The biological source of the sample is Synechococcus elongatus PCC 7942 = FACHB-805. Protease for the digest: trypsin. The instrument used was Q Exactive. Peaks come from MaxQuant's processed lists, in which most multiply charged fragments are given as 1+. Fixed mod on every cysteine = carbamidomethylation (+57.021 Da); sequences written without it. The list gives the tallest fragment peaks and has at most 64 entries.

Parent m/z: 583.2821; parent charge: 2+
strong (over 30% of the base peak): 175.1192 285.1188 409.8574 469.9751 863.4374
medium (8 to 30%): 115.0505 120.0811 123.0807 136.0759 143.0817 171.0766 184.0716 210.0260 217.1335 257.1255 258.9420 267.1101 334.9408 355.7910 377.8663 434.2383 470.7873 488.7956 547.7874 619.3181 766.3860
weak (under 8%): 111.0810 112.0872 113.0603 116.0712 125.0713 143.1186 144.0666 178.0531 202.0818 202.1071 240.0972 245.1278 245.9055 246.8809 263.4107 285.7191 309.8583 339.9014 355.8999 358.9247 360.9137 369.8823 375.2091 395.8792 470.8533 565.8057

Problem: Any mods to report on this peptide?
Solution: No reportable modification.

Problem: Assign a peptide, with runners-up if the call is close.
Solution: GGSTPFGQTASR [near certain, 99%]

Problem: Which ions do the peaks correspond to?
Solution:
y8+	863.4374
b4-H2O+	285.1188
y1+	175.1192
y7+	766.3860
y6+	619.3181
imm(F)	120.0811
b3-H2O+	184.0716
y4+	434.2383
b2+	115.0505
b3+	202.0818
imm(R-NH3)	112.0872
y2-NH3+	245.1278

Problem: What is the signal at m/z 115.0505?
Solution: For m/z 115.0505, the assignment is b2+: the first 2 residues (GG), charge 1+.

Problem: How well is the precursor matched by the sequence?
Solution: The expected m/z is 583.2835, making the error -2.3 ppm.

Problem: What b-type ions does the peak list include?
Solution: b2 and b3.